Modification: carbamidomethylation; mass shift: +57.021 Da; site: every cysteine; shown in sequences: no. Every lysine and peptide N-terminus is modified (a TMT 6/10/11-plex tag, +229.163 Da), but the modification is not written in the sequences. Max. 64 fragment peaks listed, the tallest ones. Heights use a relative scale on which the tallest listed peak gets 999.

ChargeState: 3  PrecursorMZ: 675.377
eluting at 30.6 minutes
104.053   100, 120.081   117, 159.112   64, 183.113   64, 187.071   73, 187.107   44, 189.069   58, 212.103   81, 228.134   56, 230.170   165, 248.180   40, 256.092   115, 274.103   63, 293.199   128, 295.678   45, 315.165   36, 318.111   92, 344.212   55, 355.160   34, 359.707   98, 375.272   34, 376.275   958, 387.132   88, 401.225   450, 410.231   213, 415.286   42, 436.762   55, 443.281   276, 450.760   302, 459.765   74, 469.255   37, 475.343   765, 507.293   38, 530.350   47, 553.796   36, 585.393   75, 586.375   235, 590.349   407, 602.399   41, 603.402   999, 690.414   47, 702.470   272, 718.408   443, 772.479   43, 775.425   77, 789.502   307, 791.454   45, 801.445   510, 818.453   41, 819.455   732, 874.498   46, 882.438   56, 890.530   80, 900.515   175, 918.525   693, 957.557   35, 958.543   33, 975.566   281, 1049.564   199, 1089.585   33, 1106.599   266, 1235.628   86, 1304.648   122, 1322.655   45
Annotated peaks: 376.28 y1+, 475.34 y2+, 603.40 y3+, 702.47 y4+, 789.50 y5+, 975.57 y7+, 344.21 b1+, 443.28 b2+, 590.35 b3+, 718.41 b4+, 819.46 b5+, 918.53 b6+, 1049.56 b7+, 1235.63 b9+, 1322.66 b10+, 585.39 y3-H2O+, 586.38 y3-NH3+, 772.48 y5-NH3+, 957.56 y7-H2O+, 958.54 y7-NH3+, 1089.59 y8-NH3+, 801.45 b5-H2O+, 900.52 b6-H2O+, 1304.65 b10-H2O+, 415.29 a2+, 690.41 a4+, 890.53 a6+, 159.11 SV-CO internal, 187.07 GE internal, 187.11 SV internal, 189.07 MG internal, 228.13 VQ internal, 256.09 GES-H2O internal, 274.10 GES internal, 315.17 SVQ internal, 318.11 MGE internal, 104.05 imm. M, 120.08 imm. F, 230.17 intact tag
Peptide call: NVFQTVMGESVQVK (high, 99%)
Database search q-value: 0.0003; Protein match: RRM domain-containing protein (CTHT_0055850, G0SC42); Taxon: Chaetomium thermophilum; Stretches of unproven order: G8-E9

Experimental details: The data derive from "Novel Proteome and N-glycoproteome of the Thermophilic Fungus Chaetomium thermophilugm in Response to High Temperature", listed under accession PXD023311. Organism: Thermochaetoides thermophila. Sample conditions: strain: CGMCC 3.17990; material: mycelium; medium: CCM medium; time: 3 days growth; temperature: 30, 50 and 55 °C mixed in one TMT set; fraction: 18. Protease for the digest: trypsin. Instrument: Q Exactive Plus, HCD.